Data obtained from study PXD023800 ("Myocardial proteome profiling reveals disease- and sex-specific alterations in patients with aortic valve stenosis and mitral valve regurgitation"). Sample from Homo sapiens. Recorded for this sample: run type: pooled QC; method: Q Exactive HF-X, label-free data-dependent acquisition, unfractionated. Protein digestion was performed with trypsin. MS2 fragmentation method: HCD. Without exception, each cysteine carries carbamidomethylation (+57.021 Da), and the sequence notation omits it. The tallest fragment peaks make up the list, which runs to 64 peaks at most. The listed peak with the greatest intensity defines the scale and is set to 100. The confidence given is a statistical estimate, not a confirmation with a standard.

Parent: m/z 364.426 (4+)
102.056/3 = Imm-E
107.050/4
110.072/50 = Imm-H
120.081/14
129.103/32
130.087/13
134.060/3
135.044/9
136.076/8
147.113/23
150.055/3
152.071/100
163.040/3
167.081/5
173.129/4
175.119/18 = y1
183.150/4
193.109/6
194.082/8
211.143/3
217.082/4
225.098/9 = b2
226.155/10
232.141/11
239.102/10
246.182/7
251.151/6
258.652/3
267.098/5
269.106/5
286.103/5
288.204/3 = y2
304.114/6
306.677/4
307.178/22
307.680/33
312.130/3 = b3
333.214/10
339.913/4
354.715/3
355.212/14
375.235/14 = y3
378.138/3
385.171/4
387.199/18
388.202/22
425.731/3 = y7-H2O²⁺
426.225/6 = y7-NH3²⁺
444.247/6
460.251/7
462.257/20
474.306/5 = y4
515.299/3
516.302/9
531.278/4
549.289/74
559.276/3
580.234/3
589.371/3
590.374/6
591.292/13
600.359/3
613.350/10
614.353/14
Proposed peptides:
* SHSQM[+15.9949]QEHVSLR	0.70
Measured neutral mass: 1453.675 Da